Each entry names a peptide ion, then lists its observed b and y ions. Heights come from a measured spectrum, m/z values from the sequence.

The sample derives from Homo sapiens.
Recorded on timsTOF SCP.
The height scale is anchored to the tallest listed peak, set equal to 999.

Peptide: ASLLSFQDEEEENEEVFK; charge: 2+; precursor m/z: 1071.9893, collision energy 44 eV
385.245 (838)[b4] 393.250 (999)[y3] 472.277 (446)[b5]
522.292 (353)[y4] 619.345 (400)[b6] 651.335 (177)[y5]
747.404 (607)[b7] 765.378 (653)[y6] 894.420 (484)[y7]
1120.516 (184)[b10] 1281.548 (161)[y10] 1524.634 (85)[y12]

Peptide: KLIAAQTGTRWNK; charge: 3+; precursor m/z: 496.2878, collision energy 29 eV
355.270 (664)[b3] 381.206 (558)[y6^2] 426.307 (576)[b4]
431.730 (505)[y7^2] 447.235 (53)[y3] 495.759 (705)[y8^2]
497.345 (382)[b5] 520.814 (511)[b10^2] 531.278 (670)[y9^2]
566.797 (529)[y10^2] 603.336 (476)[y4] 623.339 (999)[y11^2]
625.403 (282)[b6] 679.881 (188)[y12^2] 704.384 (464)[y5]
761.405 (370)[y6] 862.453 (564)[y7] 990.512 (147)[y8]
1132.586 (300)[y10]

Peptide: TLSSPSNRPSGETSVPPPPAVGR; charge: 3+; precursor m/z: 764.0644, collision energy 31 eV
298.679 (625)[y6^2] 347.206 (803)[y7^2] 395.732 (999)[y8^2]
445.266 (441)[y9^2] 693.404 (564)[y7] 790.457 (680)[y8]
799.394 (638)[b16^2] 843.432 (129)[b8] 1038.527 (190)[y21^2]

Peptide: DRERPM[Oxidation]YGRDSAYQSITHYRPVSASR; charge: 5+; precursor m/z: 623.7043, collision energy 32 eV
420.220 (492)[y4] 468.257 (835)[y8^2] 587.310 (999)[y10^2]
589.280 (657)[b9^2] 616.341 (749)[y6] 654.332 (185)[b5]
687.368 (749)[y12^2] 751.397 (264)[y13^2] 807.360 (728)[b13^2]
969.477 (64)[y17^2] 971.447 (692)[b16^2]

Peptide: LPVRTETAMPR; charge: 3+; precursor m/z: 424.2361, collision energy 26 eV
272.172 (337)[y2] 403.212 (200)[y3] 474.249 (550)[y4]
530.782 (486)[y9^2] 575.297 (264)[y5] 579.308 (999)[y10^2]
704.340 (261)[y6] 797.452 (328)[b7] 805.387 (422)[y7]